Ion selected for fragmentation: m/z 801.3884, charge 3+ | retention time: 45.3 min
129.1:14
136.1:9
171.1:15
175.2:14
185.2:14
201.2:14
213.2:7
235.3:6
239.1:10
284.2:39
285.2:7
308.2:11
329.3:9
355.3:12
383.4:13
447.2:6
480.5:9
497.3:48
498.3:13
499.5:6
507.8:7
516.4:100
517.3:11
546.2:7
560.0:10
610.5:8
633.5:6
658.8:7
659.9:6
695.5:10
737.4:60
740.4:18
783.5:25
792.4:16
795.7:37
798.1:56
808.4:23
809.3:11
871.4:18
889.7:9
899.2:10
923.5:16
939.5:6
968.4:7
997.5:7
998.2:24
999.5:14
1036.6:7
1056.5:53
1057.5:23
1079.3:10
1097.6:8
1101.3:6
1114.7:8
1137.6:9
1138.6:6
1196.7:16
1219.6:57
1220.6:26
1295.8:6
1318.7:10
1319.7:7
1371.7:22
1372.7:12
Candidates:
#1 RRSQEQMDSFTLDINTAYAR | 99%
Formula: C100H160N32O35S | Calculated mass: 2401.1445 Da | Matched intensity: 38% | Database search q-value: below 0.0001 | Protein: MICOS complex subunit Mic60 (Immt, Q8CAQ8) | Location: 525-544 | Species: Mus musculus | Observed mass: 2401.143 Da | Order not fixed by the main ion series: R1-E5, Q6-D8, N15-T16
Fragment annotation:
mz,ion
129.1,a1
136.1,imm. Y
175.2,y1
329.3,b5^2
383.4,b3-17
480.5,y4
516.4,b8^2
560.0,b9^2
633.5,b10^2
695.5,y6
740.4,b12^2
795.7,precursor-18^3
798.1,b13^2
808.4,y7
923.5,y8
997.5,b17^2
1036.6,y9
1079.3,b18^2
1137.6,y10
1138.6,y10 iso1
1371.7,y12
1372.7,y12 iso1

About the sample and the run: The sample was taken from Mus musculus. The study examines the order of chromatin and transcription changes during X chromosome loss of activity, induced by doxycycline-driven Xist expression in female mouse embryonic stem cells. To find HDAC3 interaction partners, anti-FLAG immunoprecipitations from endogenously 3xFLAG-tagged HDAC3 cells were compared with untagged parental cells by label-free mass spectrometry, in five replicates each. Sample conditions: strain: TX1072 female embryonic stem cell line or derived clone; material: embryonic stem cell nuclear extract; extract: anti-FLAG immunoprecipitation, on-bead digest. For digestion, trypsin was used. The instrument was Orbitrap Fusion, and the fragmentation method was HCD. Expect fragment mass errors of up to 0.5 m/z.